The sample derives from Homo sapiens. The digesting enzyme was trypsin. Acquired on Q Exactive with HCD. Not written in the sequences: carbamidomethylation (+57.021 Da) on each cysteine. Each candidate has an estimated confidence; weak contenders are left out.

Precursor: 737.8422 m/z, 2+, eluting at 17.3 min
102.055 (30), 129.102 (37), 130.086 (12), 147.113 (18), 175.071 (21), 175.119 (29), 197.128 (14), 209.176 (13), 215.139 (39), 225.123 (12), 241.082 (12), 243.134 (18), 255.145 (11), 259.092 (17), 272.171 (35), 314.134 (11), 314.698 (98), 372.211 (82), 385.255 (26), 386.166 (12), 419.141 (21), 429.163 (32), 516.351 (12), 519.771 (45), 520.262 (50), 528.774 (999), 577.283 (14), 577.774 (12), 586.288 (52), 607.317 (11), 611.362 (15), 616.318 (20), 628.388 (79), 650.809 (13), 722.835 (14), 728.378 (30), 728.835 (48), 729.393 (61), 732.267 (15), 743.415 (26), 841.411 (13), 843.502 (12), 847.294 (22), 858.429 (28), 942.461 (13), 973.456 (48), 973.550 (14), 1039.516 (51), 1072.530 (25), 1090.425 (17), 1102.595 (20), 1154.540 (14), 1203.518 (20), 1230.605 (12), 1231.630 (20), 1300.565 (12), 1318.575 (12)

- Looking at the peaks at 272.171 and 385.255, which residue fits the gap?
  With a residue mass of 113.084, leucine or isoleucine (L/I) matches the gap of 113.084.

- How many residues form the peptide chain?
  Its length is 13 residues.

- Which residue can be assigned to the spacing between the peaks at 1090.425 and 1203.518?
  The spacing of 113.093 matches leucine or isoleucine (L/I), whose residue mass is 113.084.

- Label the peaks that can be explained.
  y1	175.119
y2	272.171
y3	385.255
y5	628.388
y6	743.415
y6^2	372.211
y9^2	528.774
y10^2	586.288
y11^2	650.809
b2	175.071
b4	419.141
b7	732.267
b8	847.294
b10	1090.425
b11	1203.518
b12	1300.565
y2-17	255.145
y5-17	611.362
y7-17	841.411
y8-17	942.461
y9-17	1039.516
y9-18^2	519.771
y9-17^2	520.262
y10-17	1154.540
y10-18^2	577.283
y10-17^2	577.774
p-18^2	728.835
int(DPT)	314.134
int(SEDP)	429.163
E immonium	102.055

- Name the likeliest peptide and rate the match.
  SSEDPTDDSRLPR, very high

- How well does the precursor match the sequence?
  Theoretical m/z = 737.8421, thus error = +0.2 ppm.

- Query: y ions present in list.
  y1, y2, y3, y5, y6, y9, y10 and y11.

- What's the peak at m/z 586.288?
  m/z 586.288, ion y10^2, the last 10 residues (DPTDDSRLPR), charge 2+.

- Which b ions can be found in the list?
  b2, b4, b7, b8, b10, b11 and b12.